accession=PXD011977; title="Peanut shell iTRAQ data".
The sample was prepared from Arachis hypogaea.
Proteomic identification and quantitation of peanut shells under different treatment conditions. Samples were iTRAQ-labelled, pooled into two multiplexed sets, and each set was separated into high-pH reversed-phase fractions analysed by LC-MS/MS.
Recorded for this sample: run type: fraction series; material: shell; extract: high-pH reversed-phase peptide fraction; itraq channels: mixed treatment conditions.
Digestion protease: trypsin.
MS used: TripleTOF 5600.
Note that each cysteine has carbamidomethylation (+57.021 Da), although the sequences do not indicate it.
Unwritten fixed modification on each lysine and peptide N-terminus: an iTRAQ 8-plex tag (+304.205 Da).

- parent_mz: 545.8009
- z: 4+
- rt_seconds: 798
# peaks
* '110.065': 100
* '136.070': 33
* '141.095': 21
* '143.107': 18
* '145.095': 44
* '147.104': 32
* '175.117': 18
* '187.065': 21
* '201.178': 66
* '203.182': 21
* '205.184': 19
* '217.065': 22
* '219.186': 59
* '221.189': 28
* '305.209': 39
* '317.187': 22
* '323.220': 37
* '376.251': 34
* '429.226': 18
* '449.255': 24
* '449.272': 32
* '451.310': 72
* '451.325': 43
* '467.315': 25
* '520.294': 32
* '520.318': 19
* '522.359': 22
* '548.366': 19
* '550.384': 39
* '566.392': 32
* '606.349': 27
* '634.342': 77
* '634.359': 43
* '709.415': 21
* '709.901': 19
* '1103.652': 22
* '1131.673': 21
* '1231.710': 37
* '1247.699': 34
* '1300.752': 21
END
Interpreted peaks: 451.325 = y1 +K | 550.384 = y2 +V | 1247.699 = y9 | 449.272 = b2 +GS | 520.294 = b3 +A | 634.342 = b4 +N | 606.349 = a4
Possible sequences:
* GSANLGEGASESLH[Oxidation]VK | 30%
Observed mass: 2179.174 Da